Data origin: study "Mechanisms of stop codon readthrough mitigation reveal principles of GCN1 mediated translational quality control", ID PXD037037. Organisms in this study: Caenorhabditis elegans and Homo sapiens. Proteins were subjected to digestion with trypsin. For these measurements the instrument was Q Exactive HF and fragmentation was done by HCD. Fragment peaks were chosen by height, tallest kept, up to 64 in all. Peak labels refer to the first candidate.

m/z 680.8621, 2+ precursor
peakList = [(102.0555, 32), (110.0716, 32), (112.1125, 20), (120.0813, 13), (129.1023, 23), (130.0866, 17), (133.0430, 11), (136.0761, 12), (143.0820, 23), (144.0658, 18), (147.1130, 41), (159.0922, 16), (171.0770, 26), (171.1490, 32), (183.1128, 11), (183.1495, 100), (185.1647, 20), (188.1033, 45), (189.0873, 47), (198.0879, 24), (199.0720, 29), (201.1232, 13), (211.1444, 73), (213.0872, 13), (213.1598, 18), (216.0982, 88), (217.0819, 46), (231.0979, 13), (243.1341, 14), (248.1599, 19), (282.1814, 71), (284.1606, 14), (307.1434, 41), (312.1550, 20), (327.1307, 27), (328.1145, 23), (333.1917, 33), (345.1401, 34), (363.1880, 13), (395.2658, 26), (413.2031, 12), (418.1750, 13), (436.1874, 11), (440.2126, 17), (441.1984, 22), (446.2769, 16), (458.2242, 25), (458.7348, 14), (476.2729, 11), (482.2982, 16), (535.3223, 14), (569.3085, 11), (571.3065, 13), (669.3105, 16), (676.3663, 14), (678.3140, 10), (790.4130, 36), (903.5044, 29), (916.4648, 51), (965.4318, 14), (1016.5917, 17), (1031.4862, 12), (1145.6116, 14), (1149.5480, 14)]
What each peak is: 102.06: immonium E | 129.10: y1-H2O+ | 130.09: y1-NH3+ | 147.11: y1+ | 159.09: immonium W | 188.10: a2+ | 198.09: b2-H2O+ | 199.07: b2-NH3+ | 216.10: b2+ | 327.13: b3-H2O+ | 328.11: b3-NH3+ | 333.19: y2+ | 345.14: b3+ | 440.21: b4-H2O+ | 441.20: b4-NH3+ | 446.28: y3+ | 458.22: b4+ | 571.31: b5+ | 676.37: y5+ | 790.41: y6+ | 903.50: y7+ | 1145.61: y9+
Candidate peptides: {"NTELINTELWK": "near certain"}
Theoretical neutral mass: 1359.7034 Da
Share of listed intensity explained: 38%
Bonds covered: 8 of 10
Source protein: 39S ribosomal protein L30, mitochondrial (mrpl-30, Q9UA63)
Location: 97-107
Order not shown by the fragments: N1-T2, T7-E8
Probably co-isolated: DTLDPDDLLDTK, charge 2, m/z 680.83; its peaks: 217.08: b2+ | 248.16: y2+ | 363.19: y3+ | 476.27: y4+ | 916.46: y8+ | 1031.49: y9+